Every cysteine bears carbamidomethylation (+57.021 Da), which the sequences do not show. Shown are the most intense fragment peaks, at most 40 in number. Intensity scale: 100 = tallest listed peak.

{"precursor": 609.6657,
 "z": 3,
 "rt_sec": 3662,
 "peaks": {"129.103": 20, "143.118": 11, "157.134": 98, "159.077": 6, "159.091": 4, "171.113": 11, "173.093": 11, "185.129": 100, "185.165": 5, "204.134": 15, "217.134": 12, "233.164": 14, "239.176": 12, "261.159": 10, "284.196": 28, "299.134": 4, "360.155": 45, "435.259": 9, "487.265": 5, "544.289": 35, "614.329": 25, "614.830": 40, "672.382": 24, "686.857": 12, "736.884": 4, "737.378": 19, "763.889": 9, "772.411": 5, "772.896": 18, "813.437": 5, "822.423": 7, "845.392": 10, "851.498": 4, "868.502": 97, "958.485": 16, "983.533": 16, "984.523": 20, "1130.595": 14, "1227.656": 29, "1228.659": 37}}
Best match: ALVATGSPFDPVKGPWGK 0.99
PTMs: none
Formula: C86H131N21O23
Precursor error: +1.4 ppm
Share of listed intensity explained: 74%
Protein match: Malic enzyme (SMACR_00563, A0A8S9A138)
Protein's organism: Sordaria macrospora
Observed mass: 1825.975 Da
Residues whose order the peaks leave open: A1-L2, T5-S7, P11-V12, P15-W16, G17-K18
Ions assigned: y1-H2O = 129.103; internal VA-CO = 143.118; a2 = 157.134; internal TG = 159.077; imm(W) = 159.091; internal VA = 171.113; internal AT = 173.093; b2 = 185.129; y2 = 204.134; b3 = 284.196; internal PFD = 360.155; y4 = 487.265; y5 = 544.289; y11²⁺ = 614.329; y6 = 672.382; y14²⁺ = 736.884; y15-NH3²⁺ = 763.889; y8 = 868.502; y9 = 983.533; y10 = 1130.595; y11 = 1227.656; y11 13C = 1228.659

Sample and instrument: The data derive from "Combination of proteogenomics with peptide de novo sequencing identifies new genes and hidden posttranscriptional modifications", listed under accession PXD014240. The sample under study is from Sordaria macrospora. Conditions of this sample: strain: R19027 (wild type); genotype: wild type; genome: PRJNA391581; material: mycelium; time: 7 days; medium: BMM liquid medium; method: trypsin digestion, pH 8. Protein digestion was performed with trypsin.